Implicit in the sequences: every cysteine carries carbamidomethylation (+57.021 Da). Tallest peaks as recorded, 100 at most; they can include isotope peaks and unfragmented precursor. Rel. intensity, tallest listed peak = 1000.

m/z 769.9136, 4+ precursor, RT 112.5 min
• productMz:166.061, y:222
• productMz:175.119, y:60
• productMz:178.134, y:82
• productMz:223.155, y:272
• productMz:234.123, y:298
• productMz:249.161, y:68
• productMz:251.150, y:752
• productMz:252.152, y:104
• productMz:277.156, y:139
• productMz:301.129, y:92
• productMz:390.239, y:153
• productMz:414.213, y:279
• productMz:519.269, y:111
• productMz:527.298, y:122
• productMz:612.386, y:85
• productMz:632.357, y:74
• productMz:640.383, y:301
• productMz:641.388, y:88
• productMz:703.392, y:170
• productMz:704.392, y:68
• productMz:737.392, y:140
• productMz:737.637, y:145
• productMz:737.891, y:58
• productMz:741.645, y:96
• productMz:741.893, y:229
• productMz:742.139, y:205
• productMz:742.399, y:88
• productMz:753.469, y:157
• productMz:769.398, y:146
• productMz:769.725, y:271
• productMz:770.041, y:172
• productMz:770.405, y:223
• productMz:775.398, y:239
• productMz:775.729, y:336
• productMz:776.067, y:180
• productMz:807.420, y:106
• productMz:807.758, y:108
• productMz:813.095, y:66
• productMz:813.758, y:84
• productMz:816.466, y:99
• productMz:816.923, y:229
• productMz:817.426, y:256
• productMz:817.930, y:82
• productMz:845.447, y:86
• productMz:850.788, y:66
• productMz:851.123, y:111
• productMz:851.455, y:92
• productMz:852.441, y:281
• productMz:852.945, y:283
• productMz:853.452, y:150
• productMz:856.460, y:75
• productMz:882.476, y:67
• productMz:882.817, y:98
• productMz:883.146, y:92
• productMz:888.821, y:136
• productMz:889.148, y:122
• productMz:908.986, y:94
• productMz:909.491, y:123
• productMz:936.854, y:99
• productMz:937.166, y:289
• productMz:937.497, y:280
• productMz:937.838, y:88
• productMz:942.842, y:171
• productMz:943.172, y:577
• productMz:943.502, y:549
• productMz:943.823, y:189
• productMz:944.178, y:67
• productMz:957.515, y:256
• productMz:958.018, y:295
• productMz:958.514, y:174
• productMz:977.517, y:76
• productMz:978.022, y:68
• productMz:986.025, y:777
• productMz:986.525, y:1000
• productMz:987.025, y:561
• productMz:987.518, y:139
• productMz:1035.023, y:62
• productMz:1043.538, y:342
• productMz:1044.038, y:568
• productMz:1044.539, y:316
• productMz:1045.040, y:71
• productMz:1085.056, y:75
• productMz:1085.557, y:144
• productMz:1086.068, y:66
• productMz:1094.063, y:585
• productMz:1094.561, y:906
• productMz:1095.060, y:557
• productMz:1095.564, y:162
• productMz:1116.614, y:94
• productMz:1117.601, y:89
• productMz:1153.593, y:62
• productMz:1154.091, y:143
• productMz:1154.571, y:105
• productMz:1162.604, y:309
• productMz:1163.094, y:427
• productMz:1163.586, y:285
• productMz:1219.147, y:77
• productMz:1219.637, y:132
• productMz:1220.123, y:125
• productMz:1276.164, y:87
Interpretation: LHYLLLHTDGPLASSWRHYIAIMAAAR
Confidence: 99%
Could also be: none found
Formula: C142H218N40O35S
Precursor mass error: +0.8 ppm
Explained intensity: 70%
Observed mass: 3075.625 Da
Peak identities: y18^2 iso1 = 986.525 | y20^2 iso1 = 1094.561 | y18^2 = 986.025 | b2 = 251.150 | y20^2 = 1094.063 | y19^2 iso1 = 1044.038 | y18^2 iso2 = 987.025 | y20^2 iso2 = 1095.060 | y19^2 = 1043.538 | y21^3 iso1 = 775.729 | y19^2 iso2 = 1044.539 | y21^2 = 1162.604 | b5 = 640.383 | y17^2 iso1 = 958.018 | y15^2 iso1 = 852.945 | y15^2 = 852.441 | b3 = 414.213 | a2 = 223.155 | y14^2 iso1 = 817.426 | y17^2 = 957.515 | y21^3 = 775.398 | y26^4 iso1 = 741.893 | y14^2 = 816.923 | y26^4 iso2 = 742.139 | y21^3 iso2 = 776.067 | y17^2 iso2 = 958.514 | y25^3 = 942.842 | y7 = 703.392 | y20^2 iso3 = 1095.564 | b6 = 753.469 | internal YLL = 390.239 | y15^2 iso2 = 853.452 | y20-NH3^2 = 1085.557 | y21-NH3^2 = 1154.091 | internal YL = 277.156 | y18^2 iso3 = 987.518 | y16^2 iso1 = 909.491 | b4 = 527.298 | y5 = 519.269 | y23^3 iso1 = 851.123 | b2 iso1 = 252.152 | y8 = 816.466 | y26^4 = 741.645 | y16^2 = 908.986 | y10 = 1116.614 | internal HY = 301.129 | y23^3 iso2 = 851.455 | b5 iso1 = 641.388 | a5 = 612.386 | y14^2 iso2 = 817.930 | y22^2 = 1219.147 | y18-NH3^2 = 977.517 | y20-H2O^2 = 1085.056 | y6 = 632.357 | y19^2 iso3 = 1045.040 | y7 iso1 = 704.392 | internal YL-CO = 249.161 | y18-NH3^2 iso1 = 978.022 | y22^3 = 813.095 | y23^3 = 850.788 | y19-NH3^2 = 1035.023 | y21-H2O^2 = 1153.593 | y1 = 175.119

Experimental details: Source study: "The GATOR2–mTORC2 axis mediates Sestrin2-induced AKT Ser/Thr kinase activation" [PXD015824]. The origin of the sample is Homo sapiens. Proteins were proteolysed with trypsin. These are HCD spectra acquired on Orbitrap Fusion.